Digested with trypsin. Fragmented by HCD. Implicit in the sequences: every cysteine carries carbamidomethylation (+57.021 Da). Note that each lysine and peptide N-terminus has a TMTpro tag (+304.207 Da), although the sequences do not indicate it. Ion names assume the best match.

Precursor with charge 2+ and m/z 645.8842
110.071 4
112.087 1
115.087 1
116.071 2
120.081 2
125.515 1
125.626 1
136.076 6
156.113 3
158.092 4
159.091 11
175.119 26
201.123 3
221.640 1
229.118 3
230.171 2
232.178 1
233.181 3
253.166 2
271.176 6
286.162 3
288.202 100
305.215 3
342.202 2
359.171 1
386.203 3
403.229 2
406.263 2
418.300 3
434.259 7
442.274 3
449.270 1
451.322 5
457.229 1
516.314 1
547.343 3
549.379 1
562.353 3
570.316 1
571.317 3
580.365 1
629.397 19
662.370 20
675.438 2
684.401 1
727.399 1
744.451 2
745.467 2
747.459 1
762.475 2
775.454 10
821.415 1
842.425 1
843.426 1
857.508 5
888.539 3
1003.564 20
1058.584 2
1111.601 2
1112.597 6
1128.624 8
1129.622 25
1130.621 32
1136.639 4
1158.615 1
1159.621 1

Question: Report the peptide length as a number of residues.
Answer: Length: 8 residues.

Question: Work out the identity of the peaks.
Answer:
mz,ion
175.119,y1
288.202,y2
403.229,y3
516.314,y4
629.397,y5
857.508,y7
434.259,b1
547.343,b2
662.370,b3
775.454,b4
888.539,b5
1003.564,b6
158.092,y1-NH3
271.176,y2-NH3
386.203,y3-NH3
727.399,y6-NH3
406.263,a1
747.459,a4
201.123,int. ID-CO
229.118,int. ID
342.202,int. IDL
457.229,int. DLLD
112.087,immonium R-NH3
305.215,cleaved tag

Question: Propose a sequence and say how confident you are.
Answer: EIDLLDIR (0.99)

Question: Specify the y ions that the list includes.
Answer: y1, y2, y3, y4, y5 and y7.

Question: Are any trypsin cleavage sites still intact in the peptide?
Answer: Missed cleavages: none.